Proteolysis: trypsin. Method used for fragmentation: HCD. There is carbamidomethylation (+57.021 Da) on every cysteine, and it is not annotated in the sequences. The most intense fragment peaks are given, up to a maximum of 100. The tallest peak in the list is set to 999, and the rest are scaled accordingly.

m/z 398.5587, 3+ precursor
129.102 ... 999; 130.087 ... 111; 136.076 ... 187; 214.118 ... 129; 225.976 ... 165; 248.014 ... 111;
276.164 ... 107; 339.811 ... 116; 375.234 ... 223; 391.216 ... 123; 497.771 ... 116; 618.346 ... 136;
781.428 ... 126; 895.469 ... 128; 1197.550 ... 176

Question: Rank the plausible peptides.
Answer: AKVNYDKVTR (confidence 99%)

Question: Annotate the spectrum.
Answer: 136.076 [imm. Y] | 276.164 [y2] | 375.234 [y3] | 391.216 [y6^2+] | 497.771 [y8^2+] | 618.346 [y5] | 781.428 [y6] | 895.469 [y7]

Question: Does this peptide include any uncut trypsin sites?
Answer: The chain stayed uncut after K2 and K7, which makes 2.